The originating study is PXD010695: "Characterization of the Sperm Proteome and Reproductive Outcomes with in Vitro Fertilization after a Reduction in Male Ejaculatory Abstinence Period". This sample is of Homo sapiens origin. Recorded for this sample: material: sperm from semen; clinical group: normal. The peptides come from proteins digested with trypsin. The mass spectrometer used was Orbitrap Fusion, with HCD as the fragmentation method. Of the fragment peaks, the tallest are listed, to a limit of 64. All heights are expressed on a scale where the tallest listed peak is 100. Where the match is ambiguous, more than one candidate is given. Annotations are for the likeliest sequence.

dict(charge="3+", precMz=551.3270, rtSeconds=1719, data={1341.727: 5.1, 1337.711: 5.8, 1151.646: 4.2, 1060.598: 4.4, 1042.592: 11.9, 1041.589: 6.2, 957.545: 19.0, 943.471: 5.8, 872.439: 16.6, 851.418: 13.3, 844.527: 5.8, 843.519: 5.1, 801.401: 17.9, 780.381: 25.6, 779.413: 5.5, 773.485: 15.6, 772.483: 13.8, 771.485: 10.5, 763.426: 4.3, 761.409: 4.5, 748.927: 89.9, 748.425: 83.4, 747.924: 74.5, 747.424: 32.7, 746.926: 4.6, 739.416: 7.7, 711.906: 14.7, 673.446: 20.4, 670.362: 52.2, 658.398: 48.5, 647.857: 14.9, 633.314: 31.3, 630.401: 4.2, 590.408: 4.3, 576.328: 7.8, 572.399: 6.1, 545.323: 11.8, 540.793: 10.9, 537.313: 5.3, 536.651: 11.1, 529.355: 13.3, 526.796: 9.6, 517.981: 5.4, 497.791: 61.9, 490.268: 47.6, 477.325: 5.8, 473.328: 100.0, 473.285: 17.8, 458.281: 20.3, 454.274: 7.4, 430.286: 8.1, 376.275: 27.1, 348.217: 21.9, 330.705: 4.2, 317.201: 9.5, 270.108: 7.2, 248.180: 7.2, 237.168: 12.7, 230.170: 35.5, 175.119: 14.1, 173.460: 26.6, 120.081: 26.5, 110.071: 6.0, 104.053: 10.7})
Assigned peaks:
whole tag	230.170
y2^2+	237.168
b1	317.201
y1	376.275
b2	430.286
y2	473.328
y7^2+	497.791
b3	529.355
prec-H2O^3+	545.323
y3	572.399
a4	630.401
b4	658.398
y4	673.446
b5	771.485
Putative IDs:
  [TMT6plex]-SLVEIADTVPK[TMT6plex] and a sodium ion in place of a proton (+21.982 Da), position not fixed by the fragments, probability 90%